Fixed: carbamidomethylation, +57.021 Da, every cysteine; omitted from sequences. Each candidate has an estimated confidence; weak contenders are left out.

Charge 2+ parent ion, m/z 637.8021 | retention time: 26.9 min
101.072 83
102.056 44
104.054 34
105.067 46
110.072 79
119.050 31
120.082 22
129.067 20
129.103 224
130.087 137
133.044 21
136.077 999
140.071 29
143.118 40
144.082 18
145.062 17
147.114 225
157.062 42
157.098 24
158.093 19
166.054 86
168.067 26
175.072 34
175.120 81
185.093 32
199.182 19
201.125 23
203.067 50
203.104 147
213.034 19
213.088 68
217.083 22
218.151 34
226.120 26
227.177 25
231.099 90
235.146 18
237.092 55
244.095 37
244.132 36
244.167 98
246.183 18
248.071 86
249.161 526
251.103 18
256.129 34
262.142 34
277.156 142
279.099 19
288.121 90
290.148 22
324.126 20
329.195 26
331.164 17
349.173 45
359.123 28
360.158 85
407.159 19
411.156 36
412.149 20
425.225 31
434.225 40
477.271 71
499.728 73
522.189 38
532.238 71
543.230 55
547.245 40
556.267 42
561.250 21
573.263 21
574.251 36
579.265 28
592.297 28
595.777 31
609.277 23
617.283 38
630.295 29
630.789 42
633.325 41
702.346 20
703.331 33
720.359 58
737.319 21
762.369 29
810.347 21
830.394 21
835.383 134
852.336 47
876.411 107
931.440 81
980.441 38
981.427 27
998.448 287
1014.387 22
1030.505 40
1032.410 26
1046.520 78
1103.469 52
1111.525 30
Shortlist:
- YLYDQDKSDK (prob. 0.99)
PTMs: none | Precursor error: +5.5 ppm | Bond coverage: 9 of 9 | Measured neutral mass: 1273.590 Da
Peak assignments: 136.077 = immonium Y, 249.161 = a2, 998.448 = y8, 147.114 = y1, 129.103 = y1-18, 277.156 = b2, 130.087 = y1-17, 835.383 = y7, 101.072 = immonium Q, 499.728 = y8(2+), 477.271 = y4, 720.359 = y6, 203.067 = int. SD, 349.173 = y3, 556.267 = y9(2+), 522.189 = int. YDQD, 980.441 = y8-18, 244.095 = int. DQ, 244.132 = y2-18, 175.072 = int. SD-28, 262.142 = y2, 703.331 = y6-17, 1111.525 = y9, 359.123 = int. DQD, 592.297 = y5, 981.427 = y8-17, 702.346 = y6-18, 279.099 = int. YD, 407.159 = int. YDQ, 251.103 = int. YD-28, 331.164 = y3-18

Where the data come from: Organism: Candida albicans. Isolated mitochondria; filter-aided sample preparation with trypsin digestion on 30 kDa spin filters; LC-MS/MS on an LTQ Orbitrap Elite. Experimental condition: material: isolated mitochondria; extract: FASP trypsin digest. The peptides come from proteins digested with trypsin. MS/MS on LTQ Orbitrap Elite, fragmentation by HCD.